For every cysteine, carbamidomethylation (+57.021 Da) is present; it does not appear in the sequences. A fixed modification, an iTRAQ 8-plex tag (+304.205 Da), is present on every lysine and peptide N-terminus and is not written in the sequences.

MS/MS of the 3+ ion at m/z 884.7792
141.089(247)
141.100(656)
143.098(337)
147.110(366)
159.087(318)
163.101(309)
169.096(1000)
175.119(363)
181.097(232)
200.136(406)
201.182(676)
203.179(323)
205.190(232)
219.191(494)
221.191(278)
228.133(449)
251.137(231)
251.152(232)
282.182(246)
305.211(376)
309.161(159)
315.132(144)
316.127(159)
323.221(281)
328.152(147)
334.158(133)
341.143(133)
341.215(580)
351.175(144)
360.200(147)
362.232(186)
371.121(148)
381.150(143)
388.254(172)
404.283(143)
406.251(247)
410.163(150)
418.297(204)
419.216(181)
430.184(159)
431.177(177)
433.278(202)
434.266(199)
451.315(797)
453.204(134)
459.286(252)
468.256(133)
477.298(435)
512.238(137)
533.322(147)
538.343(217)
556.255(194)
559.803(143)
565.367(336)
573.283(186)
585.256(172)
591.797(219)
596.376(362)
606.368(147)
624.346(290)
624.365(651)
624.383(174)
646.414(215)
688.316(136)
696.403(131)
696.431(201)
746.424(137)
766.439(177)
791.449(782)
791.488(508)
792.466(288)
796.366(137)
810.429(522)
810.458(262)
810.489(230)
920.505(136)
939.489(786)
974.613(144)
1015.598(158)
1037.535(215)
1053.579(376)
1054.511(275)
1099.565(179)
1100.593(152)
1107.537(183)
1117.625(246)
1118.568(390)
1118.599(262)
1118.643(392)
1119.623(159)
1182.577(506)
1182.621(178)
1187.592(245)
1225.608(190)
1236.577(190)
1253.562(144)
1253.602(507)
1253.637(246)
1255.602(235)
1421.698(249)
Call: TAFWENEAPALPTEPENK
Confidence: 99%
Lower-ranked matches: none found
Chemical formula: C106[13C]14H182N28[15N]2O37 | Bonds covered: 12 of 17 | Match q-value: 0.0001 | Protein match: HMA domain-containing protein (Ahy_B02g059710, A0A445AH09) | Position in protein: 65-82 | Organism: Arachis hypogaea | Observed mass: 2651.316 Da
Marked peaks: {"internal-PAL": 282.182, "cleaved tag": 305.211, "internal-NEA": 315.132, "internal-PTE": 328.152, "internal-PEN": 341.143, "y1": 451.315, "b2-H2O": 459.286, "b2": 477.298, "y7²⁺": 559.803, "y2": 565.367, "a3": 596.376, "b3": 624.365, "y4": 791.449, "b4": 810.458, "y5": 920.505, "b5": 939.489, "y7-H2O": 1100.593, "y7": 1118.599, "b7": 1182.577, "a8": 1225.608, "b8-NH3": 1236.577, "b8": 1253.602, "b10": 1421.698}

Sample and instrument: Derived from Arachis hypogaea. Sample details: run type: fraction series; material: shell; extract: high-pH reversed-phase peptide fraction; itraq channels: mixed treatment conditions. Protease used: trypsin. Acquired on TripleTOF 5600.